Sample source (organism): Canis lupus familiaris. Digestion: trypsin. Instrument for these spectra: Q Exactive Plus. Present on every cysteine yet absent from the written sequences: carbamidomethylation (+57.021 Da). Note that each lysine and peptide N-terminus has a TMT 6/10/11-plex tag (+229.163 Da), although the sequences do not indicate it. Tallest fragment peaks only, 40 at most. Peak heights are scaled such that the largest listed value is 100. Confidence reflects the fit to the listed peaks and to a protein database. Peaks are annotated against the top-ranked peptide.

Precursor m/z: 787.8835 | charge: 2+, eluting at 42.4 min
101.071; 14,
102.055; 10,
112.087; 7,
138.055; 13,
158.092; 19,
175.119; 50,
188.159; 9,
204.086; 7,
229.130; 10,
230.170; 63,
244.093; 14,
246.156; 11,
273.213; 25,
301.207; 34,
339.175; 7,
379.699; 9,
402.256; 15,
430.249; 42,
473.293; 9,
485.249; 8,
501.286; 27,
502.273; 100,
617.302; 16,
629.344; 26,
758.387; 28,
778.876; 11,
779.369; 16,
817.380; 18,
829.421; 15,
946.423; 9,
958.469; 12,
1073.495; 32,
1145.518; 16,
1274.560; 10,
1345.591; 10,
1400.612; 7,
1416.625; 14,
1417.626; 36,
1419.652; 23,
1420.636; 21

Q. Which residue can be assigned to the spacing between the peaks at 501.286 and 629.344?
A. With a residue mass of 128.059, glutamine (Q) matches the gap of 128.058.

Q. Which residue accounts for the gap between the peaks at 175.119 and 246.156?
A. The step is 71.037; alanine (A) has residue mass 71.037 and matches it.

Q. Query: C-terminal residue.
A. That is arginine (R).

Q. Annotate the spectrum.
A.
* 502.273 = y4
* 230.170 = intact tag
* 175.119 = y1
* 430.249 = b2
* 301.207 = b1
* 1073.495 = b8
* 758.387 = b5
* 501.286 = b3
* 629.344 = b4
* 273.213 = a1
* 158.092 = y1-NH3
* 817.380 = y7
* 1145.518 = y10
* 779.369 = precursor-NH3++
* 617.302 = y5
* 402.256 = a2
* 829.421 = b6
* 244.093 = int(DQ)
* 101.071 = imm(Q)
* 958.469 = b7
* 778.876 = precursor-H2O++
* 246.156 = y2
* 229.130 = y2-NH3
* 1274.560 = y11
* 102.055 = imm(E)
* 473.293 = a3
* 946.423 = y8
* 485.249 = y4-NH3
* 112.087 = imm(R-NH3)

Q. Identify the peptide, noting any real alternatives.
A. AEAQEAEDQQAR
Probability: 0.99

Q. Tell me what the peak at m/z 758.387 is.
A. Assignment for m/z 758.387: b5, i.e. the first 5 residues (AEAQE), charge 1+.

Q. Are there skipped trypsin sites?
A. No missed sites.

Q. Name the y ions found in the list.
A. y1, y2, y4, y5, y7, y8, y10 and y11.

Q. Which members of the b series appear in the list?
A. b1, b2, b3, b4, b5, b6, b7 and b8.